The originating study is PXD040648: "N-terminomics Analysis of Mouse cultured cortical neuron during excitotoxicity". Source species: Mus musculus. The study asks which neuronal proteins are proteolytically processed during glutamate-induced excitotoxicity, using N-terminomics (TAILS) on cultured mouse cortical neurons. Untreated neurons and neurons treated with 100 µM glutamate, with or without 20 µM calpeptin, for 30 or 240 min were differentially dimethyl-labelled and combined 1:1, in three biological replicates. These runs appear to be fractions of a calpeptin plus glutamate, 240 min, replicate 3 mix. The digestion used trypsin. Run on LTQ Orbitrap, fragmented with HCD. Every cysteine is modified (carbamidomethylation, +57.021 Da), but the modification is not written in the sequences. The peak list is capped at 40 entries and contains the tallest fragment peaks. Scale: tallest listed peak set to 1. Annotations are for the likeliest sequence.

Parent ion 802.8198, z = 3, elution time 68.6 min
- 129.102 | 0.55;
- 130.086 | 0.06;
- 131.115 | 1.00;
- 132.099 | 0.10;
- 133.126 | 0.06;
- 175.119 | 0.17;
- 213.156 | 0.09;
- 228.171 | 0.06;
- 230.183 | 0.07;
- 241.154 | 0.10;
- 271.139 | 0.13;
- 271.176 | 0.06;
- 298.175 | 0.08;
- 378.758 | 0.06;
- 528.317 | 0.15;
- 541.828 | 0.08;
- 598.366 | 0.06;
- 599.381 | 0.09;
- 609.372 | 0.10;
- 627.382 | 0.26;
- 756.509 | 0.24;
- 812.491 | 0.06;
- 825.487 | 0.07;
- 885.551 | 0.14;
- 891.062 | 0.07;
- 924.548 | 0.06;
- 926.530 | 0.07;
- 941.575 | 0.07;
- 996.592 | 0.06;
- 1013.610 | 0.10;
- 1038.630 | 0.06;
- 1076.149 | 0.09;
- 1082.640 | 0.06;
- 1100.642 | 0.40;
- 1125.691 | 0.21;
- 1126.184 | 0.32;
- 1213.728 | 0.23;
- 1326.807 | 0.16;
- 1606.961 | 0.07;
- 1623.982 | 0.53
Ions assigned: 175.12 -> y_1, 756.51 -> y_7, 378.76 -> y_7^2+, 885.55 -> y_8, 1013.61 -> y_9, 1100.64 -> y_10, 1213.73 -> y_11, 1326.81 -> y_12, 1623.98 -> y_15, 812.49 -> y_15^2+, 1076.15 -> y_20^2+, 1125.69 -> y_21^2+, 271.18 -> y_2-NH3, 996.59 -> y_9-NH3, 1082.64 -> y_10-H2O, 598.37 -> y_11-H2O^2+, 1606.96 -> y_15-NH3, 1038.63 -> y_19-H2O^2+, 129.10 -> a_1, 228.17 -> a_2, 271.14 -> int VGN, 298.18 -> int PTV, 1126.18 -> y_21^2+ isotope
Top candidate: [Dimethyl]-QVGNVTK[Dimethyl]PTVIISQEGGK[Dimethyl]VVIR (prob. 40%)